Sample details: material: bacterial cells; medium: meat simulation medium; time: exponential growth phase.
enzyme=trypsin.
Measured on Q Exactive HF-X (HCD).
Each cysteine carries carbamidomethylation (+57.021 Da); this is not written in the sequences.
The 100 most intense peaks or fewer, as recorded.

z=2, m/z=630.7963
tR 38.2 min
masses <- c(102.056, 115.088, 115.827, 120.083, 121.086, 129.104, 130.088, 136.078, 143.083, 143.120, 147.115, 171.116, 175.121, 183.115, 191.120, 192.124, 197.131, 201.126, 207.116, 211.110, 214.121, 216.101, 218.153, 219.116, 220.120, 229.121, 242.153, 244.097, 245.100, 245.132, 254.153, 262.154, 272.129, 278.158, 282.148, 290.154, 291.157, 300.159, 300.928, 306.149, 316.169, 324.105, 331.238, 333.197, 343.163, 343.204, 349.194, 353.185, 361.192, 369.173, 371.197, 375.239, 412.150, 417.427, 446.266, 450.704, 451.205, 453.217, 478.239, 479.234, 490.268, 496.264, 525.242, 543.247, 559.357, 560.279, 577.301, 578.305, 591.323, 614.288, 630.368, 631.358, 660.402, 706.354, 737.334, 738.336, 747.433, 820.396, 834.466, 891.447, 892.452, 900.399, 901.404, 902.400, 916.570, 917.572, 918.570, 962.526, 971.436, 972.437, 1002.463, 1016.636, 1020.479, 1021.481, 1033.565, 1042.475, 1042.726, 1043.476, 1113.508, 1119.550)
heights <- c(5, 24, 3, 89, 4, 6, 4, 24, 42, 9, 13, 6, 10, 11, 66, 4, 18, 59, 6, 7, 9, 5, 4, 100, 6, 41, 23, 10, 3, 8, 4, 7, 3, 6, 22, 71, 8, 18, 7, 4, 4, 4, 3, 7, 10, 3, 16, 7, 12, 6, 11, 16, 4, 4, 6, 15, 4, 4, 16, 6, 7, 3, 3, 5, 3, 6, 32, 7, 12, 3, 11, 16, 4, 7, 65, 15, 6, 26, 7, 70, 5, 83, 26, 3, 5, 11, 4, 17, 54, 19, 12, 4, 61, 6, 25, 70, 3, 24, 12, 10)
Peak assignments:
175.121 → y1 +R
262.154 → y2 +S
375.239 → y3 +L
490.268 → y4 +D
577.301 → y5 +S
737.334 → y6 +C
369.173 → y6++
900.399 → y7 +Y
450.704 → y7++
971.436 → y8 +A
1042.475 → y9 +A
1113.508 → y10 +A
219.116 → b2 +FA
290.154 → b3 +A
361.192 → b4 +A
560.279 → y5-NH3
191.120 → a2
333.197 → a4
183.115 → int LS-H2O
201.126 → int LS
214.121 → int AAA
229.121 → int DL
306.149 → int AAY
324.105 → int YC
120.083 → Imm-F
136.078 → Imm-Y
121.086 → Imm-F iso1
192.124 → a2 iso1
220.120 → b2 iso1
291.157 → b3 iso1
451.205 → y7++ iso1
578.305 → y5 iso1
738.336 → y6 iso1
901.404 → y7 iso1
902.400 → y7 iso2
972.437 → y8 iso1
1043.476 → y9 iso1
Best hit: FAAAYCSDLSR - very high, 99%
Precursor mass error: +13.9 ppm; Matched intensity: 59%
Probable second peptide in the scan: AAVEANDIEAMK (2+, m/z 631.32): b2 143.083, y1 147.115, b3 242.153, y2 278.158, y3 349.194, b4 371.197, y4 478.239, y5 591.323, y6 706.354, y7 820.396, y9 1020.479, y10 1119.550